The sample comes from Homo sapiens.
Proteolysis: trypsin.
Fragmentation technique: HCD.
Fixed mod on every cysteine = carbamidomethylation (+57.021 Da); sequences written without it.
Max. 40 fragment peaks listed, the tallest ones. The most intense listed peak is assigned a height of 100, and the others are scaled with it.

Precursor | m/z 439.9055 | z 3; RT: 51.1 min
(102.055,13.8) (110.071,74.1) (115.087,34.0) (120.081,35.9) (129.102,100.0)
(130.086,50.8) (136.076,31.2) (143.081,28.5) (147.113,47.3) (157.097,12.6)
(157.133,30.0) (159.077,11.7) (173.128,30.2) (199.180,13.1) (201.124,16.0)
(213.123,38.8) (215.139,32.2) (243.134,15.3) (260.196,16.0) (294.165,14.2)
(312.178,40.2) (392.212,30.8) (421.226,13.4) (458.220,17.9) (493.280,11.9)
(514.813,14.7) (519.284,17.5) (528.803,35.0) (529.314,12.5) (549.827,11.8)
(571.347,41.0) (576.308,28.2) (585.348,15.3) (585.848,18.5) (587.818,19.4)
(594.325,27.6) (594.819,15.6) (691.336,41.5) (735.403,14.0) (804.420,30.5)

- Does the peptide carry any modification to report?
  No, there is none to report.

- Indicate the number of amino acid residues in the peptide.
  12 residues in total.

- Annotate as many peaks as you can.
  y_1 +K	147.113
y_4 +SER	519.284
y_5 +G	576.308
y_6 +D	691.336
y_7 +L	804.420
b_2 +IE	243.134
y_1-H2O	129.102
y_1-NH3	130.086
a_2	215.139
immonium E	102.055

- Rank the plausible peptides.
  * IESALLDGSERK, 99%

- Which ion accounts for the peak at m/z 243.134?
  m/z 243.134 represents b_2, namely the first 2 residues (IE), charge 1+.

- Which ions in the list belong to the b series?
  b2.

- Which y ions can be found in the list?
  y1, y4, y5, y6 and y7.

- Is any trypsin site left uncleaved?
  missed=1; after R11.